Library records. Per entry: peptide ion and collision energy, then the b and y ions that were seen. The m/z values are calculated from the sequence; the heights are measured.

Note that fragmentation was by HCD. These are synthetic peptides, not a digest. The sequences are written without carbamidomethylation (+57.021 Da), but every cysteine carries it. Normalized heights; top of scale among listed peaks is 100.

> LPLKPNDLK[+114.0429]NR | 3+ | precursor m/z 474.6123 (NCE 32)
175.1190	5	y1
211.1441	19	b2
289.1619	9	y2
485.7569	29	y7^2
531.2997	24	y3
549.8044	35	y8^2
606.3464	17	y9^2
644.3839	11	y4
654.8727	34	y10^2
759.4108	8	y5
778.4457	3	b7
873.4537	5	y6
970.5065	100	y7
1098.6014	5	y8

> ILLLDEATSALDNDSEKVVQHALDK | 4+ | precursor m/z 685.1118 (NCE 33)
147.1128	11	y1
227.1754	100	b2
262.1397	10	y2
340.2595	26	b3
375.2238	12	y3
446.2609	16	y4
453.3435	3	b4
533.2654	3	y14^3
568.3705	4	b5
570.9601	3	y15^3
583.3198	17	y5
583.8300	4	y10^2
594.6391	2	y16^3
623.6498	2	y17^3
627.3461	7	y11^2
657.3323	5	y18^3
684.8595	24	y12^2
697.4131	8	b6
711.3784	14	y6
741.8810	27	y13^2
768.4502	5	b7
799.3945	59	y14^2
810.4468	17	y7
855.9365	52	y15^2
864.4448	2	b24^3
875.4520	2	y24^3
891.4550	39	y16^2
909.5153	13	y8
934.9711	39	y17^2
985.4949	32	y18^2
1021.0134	22	y19^2
1037.6102	6	y9
1085.5348	9	y20^2
1143.0482	19	y21^2
1166.6528	3	y10
1199.5902	6	y22^2
1253.6848	7	y11
1255.6780	3	b12
1368.7118	2	y12
1369.7209	2	b13
1482.7546	3	y13
1597.7816	4	y14

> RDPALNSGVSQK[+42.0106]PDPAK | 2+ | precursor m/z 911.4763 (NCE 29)
147.1128	8	y1
218.1499	4	y2
272.1353	18	b2
315.2027	63	y3
527.2824	24	y5
553.3093	3	b5
648.3387	4	b12^2
667.3522	3	b6
697.3879	3	y6
754.3842	1	b7
910.4741	6	b9
912.4785	100	y8
997.5061	3	b10
1125.5647	4	b11
1295.6703	17	b12
1507.7500	27	b14
1550.8173	4	y15

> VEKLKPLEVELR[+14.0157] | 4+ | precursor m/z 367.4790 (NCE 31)
189.1346	55	y1
229.1183	20	b2
302.2187	100	y2
348.2262	3	b6^2
357.2133	13	b3
404.7682	8	b7^2
431.2613	80	y3
469.2895	3	b8^2
470.2973	9	b4
530.3297	15	y4
808.5291	5	b7
937.5717	8	b8

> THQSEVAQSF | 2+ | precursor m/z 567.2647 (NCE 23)
166.0863	33	y1
239.1139	5	b2
253.1183	100	y2
341.6614	3	b6^2
367.1725	4	b3
377.1799	19	b7^2
381.1768	16	y3
441.2092	29	b8^2
452.2140	11	y4
454.2045	2	b4
484.7253	51	b9^2
551.2824	4	y5
583.2471	14	b5
682.3155	54	b6
753.3526	46	b7
881.4112	99	b8
968.4432	23	b9

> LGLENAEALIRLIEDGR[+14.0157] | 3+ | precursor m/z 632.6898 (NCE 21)
171.1128	12	b2
246.1561	14	y2
284.1969	19	b3
361.1830	4	y3
413.2395	21	b4
436.7511	15	y7^2
490.2256	24	y4
493.2931	14	y8^2
527.2824	5	b5
549.8351	5	y9^2
585.3537	29	y10^2
590.8379	12	b11^2
603.3097	4	y5
647.3799	13	b12^2
649.8750	64	y11^2
685.3936	36	y12^2
703.9219	13	b13^2
716.3937	5	y6
742.4150	85	y13^2
806.9363	100	y14^2
825.9567	13	b15^2
863.4783	33	y15^2
891.9891	54	y16^2

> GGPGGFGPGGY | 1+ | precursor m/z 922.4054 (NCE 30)
182.0812	5	y1
212.1030	21	b3
239.1026	4	y2
269.1244	27	b4
296.1241	5	y3
326.1459	14	b5
393.1768	90	y4
450.1983	100	y5
473.2143	26	b6
530.2358	16	b7
597.2667	17	y6
627.2885	4	b8
654.2882	8	y7
684.3100	5	b9
711.3097	4	y8
741.3315	7	b10
808.3624	52	y9
865.3839	6	y10

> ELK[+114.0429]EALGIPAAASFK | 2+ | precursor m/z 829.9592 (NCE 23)
147.1128	2	y1
294.1812	4	y2
381.2133	8	y3
452.2504	7	y4
485.2718	29	b3
523.2875	4	y5
594.3246	2	y6
614.3144	10	b4
685.3515	11	b5
691.3774	100	y7
708.8959	47	y13^2
765.4379	5	y14^2
798.4356	29	b6
804.4614	14	y8
855.4570	7	b7
861.4828	81	y9
968.5411	36	b8
974.5670	31	y10
1045.6040	32	y11
1136.6310	1	b10
1174.6466	33	y12
1207.6681	2	b11
1278.7052	3	b12
1416.7845	1	y13

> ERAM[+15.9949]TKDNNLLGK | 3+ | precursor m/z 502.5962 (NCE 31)
147.1128	49	y1
204.1343	100	y2
286.1510	8	b2
317.2183	29	y3
424.7002	12	b7^2
430.3024	13	y4
451.2587	4	y8^2
481.7216	6	b8^2
504.2235	16	b4
538.7431	44	b9^2
544.3453	9	y5
595.2852	43	b10^2
605.2712	20	b5
610.8188	10	y11^2
651.8271	18	b11^2
658.3882	15	y6
680.3379	15	b12^2
733.3661	8	b6
773.4152	44	y7
901.5101	5	y8

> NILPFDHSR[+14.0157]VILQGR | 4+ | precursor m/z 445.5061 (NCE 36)
175.1190	7	y1
228.1343	7	b2
232.1404	8	y2
360.1990	13	y3
360.5526	6	y9^3
398.8949	4	y10^3
447.9177	5	y11^3
471.7958	20	y8^2
473.2831	11	y4
480.2686	36	y12^3
540.3253	82	y9^2
586.3671	9	y5
597.8387	60	y10^2
671.3729	100	y11^2
685.4355	10	y6
719.8993	24	y12^2

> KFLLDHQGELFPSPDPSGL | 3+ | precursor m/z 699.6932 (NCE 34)
132.1019	42	y1
189.1234	44	y2
276.1554	16	y3
373.2082	100	y4
377.7159	1	b6^2
389.2547	4	b3
441.7452	2	b7^2
470.2560	6	b8^2
488.2351	6	y5
502.3388	3	b4
534.7773	39	b9^2
585.2878	17	y6
591.3193	43	b10^2
617.3657	4	b5
664.8535	37	b11^2
672.3199	2	y7
713.3799	6	b12^2
754.4246	10	b6
756.8959	11	b13^2
769.3727	6	y8
862.9358	9	b15^2
882.4832	6	b7
939.5047	3	b8
1068.5472	13	b9
1181.6313	14	b10
1328.6997	27	b11